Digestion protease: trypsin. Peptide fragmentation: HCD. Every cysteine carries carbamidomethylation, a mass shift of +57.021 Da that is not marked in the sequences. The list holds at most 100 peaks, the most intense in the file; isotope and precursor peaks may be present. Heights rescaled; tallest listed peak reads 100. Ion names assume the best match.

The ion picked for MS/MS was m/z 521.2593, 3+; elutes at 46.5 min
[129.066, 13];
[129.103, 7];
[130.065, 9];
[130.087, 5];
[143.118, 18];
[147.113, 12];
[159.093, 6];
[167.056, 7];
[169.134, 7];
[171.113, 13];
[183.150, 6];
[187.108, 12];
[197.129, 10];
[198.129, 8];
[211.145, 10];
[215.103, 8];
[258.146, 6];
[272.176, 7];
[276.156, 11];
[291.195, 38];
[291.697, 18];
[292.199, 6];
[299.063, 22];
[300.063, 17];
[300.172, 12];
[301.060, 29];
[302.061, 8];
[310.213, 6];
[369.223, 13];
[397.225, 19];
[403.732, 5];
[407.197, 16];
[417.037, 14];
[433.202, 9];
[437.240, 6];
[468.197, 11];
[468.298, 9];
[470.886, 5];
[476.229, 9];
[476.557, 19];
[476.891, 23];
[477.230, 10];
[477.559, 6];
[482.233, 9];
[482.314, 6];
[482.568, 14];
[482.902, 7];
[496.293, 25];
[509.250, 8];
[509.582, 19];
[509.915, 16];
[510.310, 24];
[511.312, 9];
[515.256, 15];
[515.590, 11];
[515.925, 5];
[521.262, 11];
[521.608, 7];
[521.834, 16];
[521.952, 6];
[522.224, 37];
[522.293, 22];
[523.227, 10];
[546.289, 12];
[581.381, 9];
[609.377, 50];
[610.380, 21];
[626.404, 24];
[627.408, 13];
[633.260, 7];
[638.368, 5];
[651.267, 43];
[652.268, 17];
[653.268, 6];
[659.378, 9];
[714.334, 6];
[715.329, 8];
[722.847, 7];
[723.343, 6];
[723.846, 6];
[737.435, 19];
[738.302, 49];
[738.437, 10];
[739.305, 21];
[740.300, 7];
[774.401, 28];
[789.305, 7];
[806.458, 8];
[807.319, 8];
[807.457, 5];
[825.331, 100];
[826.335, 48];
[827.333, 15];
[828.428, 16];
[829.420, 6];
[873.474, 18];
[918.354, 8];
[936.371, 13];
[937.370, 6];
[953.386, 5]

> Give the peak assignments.
147.113,y1
276.156,y2
407.197,y3
651.267,y5
738.302,y6
825.331,y7
953.386,y8
197.129,b2
310.213,b3
496.293,b4
609.377,b5
737.435,b6
129.103,y1-H2O
130.087,y1-NH3
258.146,y2-H2O
633.260,y5-H2O
807.319,y7-H2O
936.371,y8-NH3
468.197,y8-H2O 2+
722.847,y12-H2O 2+
806.458,b7-H2O
169.134,a2
468.298,a4
581.381,a5
515.256,precursor-H2O 3+
521.262,precursor 3+
183.150,internal PL-CO
211.145,internal PL
272.176,internal LW-CO
300.172,internal LW
397.225,internal PLW
510.310,internal PLWL
638.368,internal PLWLQ
159.093,Imm-W
511.312,internal PLWL isotope
515.590,precursor-H2O 3+ isotope
515.925,precursor-H2O 3+ 2nd isotope
610.380,b5 isotope
652.268,y5 isotope
653.268,y5 2nd isotope
723.343,y12-H2O 2+ isotope
723.846,y12-H2O 2+ 2nd isotope
738.437,b6 isotope
739.305,y6 isotope
807.457,b7-H2O isotope
826.335,y7 isotope
827.333,y7 2nd isotope
937.370,y8-NH3 isotope

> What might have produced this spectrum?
{"VPLWLQSSEDMEK": 0.99}

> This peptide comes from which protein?
Oxysterol-binding protein-related protein 3 (OSBPL3, Q9H4L5), residues 209 to 221.

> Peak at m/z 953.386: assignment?
The peak at m/z 953.386 belongs to y8, i.e. the last 8 residues (QSSEDMEK), charge 1+.

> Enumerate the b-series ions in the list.
b2, b3, b4, b5 and b6.